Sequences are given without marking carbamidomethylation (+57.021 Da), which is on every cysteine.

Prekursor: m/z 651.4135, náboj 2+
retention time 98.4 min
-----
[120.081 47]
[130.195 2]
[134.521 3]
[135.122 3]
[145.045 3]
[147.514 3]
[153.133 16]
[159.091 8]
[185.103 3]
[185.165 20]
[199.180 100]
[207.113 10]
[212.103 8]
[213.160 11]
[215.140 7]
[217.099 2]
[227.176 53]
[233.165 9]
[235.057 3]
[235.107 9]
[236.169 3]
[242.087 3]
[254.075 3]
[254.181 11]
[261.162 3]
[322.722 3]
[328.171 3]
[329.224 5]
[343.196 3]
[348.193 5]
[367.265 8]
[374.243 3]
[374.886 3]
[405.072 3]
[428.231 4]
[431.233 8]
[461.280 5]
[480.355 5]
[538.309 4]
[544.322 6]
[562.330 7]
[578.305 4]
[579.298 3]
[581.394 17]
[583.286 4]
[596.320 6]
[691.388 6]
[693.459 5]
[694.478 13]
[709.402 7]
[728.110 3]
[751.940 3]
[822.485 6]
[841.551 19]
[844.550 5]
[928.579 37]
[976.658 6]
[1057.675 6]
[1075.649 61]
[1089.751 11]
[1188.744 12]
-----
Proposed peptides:
* LLFSFLTLITK(+6.02) 99%
Chemical formula: C59[13C]6H106N12O15 | Theoretical neutral mass: 1300.8102 Da | Precursor error: +1.7 ppm | Intensity explained: 71% | Backbone bonds with an ion: 10 of 10 | From protein: Small subunit processome component 20 homolog (UTP20, O75691) | Residues whose order the peaks leave open: none
Peak annotations: 153.133 [y1], 254.181 [y2], 367.265 [y3], 480.355 [y4], 581.394 [y5], 694.478 [y6], 841.551 [y7], 928.579 [y8], 1075.649 [y9], 1188.744 [y10], 227.176 [b2], 374.243 [b3], 461.280 [b4], 822.485 [b7], 135.122 [y1-H2O], 236.169 [y2-H2O], 199.180 [a2], 207.113 [internal FS-CO], 215.140 [internal LT], 217.099 [internal FS-H2O], 233.165 [internal LF-CO], 235.107 [internal FS], 261.162 [internal LF], 348.193 [internal LFS], 120.081 [imm(F)]

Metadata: The biological source of the sample is Homo sapiens. Sample details: material: kidney cells; treatment: proteasome inhibitor MG132; dose: 1 mM; time: 16 hours; medium: SILAC DMEM with 10% dialyzed fetal bovine serum; extract: K-ε-GG ubiquitin remnant peptide enrichment; method: SILAC (heavy Arg10/Lys6 vs light), Orbitrap Elite; silac mix: ASB11 overexpression (heavy) vs empty vector (light). Enzyme: trypsin. Peptides were fragmented with HCD.